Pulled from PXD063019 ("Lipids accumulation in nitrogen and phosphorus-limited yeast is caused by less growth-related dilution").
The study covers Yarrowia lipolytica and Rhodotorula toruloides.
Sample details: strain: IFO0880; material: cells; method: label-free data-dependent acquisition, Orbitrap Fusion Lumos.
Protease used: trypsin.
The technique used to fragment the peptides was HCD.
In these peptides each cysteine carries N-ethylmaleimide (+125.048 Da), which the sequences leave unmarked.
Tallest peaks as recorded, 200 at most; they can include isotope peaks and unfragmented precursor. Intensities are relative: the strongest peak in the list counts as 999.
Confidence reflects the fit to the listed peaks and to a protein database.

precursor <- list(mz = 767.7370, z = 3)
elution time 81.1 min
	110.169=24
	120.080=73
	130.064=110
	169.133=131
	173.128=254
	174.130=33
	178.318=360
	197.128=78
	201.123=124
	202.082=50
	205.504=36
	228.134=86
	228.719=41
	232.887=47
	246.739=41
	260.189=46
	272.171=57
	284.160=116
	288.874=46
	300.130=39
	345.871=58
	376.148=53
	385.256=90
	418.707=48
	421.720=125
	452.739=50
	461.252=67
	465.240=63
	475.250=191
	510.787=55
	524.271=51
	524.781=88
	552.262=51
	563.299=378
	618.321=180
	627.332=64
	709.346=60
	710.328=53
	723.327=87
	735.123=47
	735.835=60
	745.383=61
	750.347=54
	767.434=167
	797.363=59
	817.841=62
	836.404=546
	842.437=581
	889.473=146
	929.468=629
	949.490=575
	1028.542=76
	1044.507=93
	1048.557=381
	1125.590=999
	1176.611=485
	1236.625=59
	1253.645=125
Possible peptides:
1. DLHWGNILVQPVSPSSADIPR 0.99
PTMs: none; Calculated monoisotopic mass: 2300.1913 Da; Error: -0.9 ppm; Matched intensity: 73%; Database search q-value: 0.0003; Protein match: non-specific serine/threonine protein kinase (FGENESH: predicted gene_9.438, A0A0K3CPX1); Protein positions: 492-512; Precursor neutral mass: 2300.189 Da
Fragment assignments: 1125.590 = y11, 929.468 = y9, 842.437 = y8, 949.490 = b8, 836.404 = b7, 1176.611 = b10, 1048.557 = b9, 563.299 = y11^2, 475.250 = b8^2, 618.321 = y12-H2O^2, 169.133 = PV-CO internal, 421.720 = y8^2, 1253.645 = y12, 201.123 = a2, 284.160 = PVS internal, 385.256 = y3, 524.781 = b9^2, 723.327 = b6, 228.134 = NI internal, 197.128 = PV internal, 1028.542 = y10, 627.332 = y12^2, 465.240 = y9^2, 745.383 = y7, 1236.625 = y12-NH3, 272.171 = y2, 552.262 = b4, 418.707 = b7^2